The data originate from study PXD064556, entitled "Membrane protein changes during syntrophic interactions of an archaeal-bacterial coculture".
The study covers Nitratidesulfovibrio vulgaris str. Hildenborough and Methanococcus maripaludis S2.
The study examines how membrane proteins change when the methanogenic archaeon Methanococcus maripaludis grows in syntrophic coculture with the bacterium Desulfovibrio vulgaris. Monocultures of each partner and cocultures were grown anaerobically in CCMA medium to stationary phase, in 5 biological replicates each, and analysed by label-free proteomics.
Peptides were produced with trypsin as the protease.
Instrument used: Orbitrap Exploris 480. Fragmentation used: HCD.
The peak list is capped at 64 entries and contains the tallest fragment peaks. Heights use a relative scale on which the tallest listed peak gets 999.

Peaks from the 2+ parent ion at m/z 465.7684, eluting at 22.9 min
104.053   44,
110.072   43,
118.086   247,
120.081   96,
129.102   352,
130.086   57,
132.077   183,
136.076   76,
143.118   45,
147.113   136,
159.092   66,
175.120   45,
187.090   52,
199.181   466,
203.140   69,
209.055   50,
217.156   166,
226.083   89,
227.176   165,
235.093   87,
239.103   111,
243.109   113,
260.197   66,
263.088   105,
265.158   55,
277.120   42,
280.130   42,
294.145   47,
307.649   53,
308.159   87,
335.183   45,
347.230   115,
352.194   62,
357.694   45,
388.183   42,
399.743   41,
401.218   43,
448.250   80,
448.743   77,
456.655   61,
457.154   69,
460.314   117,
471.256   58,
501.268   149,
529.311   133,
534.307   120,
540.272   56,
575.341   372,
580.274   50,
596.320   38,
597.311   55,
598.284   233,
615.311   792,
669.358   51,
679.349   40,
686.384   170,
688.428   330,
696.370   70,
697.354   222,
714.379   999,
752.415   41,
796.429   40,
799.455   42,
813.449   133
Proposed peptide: NQIDLSLK (prob. 0.99)
PTMs: none | Theoretical neutral mass: 929.5182 Da | Intensity explained: 22% | Backbone bonds with an ion: 6 of 7 | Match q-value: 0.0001 | Protein match: Translation initiation factor 2 subunit alpha (aIF2 alpha, Q6LWK2) | Observed mass: 929.522 Da
Peak assignments:
- 129.102: y1-18
- 130.086: y1-17
- 147.113: y1
- 226.083: b2-17
- 243.109: b2
- 260.197: y2
- 347.230: y3
- 399.743: y7-18^2+
- 460.314: y4
- 575.341: y5
- 688.428: y6
- 799.455: y7-17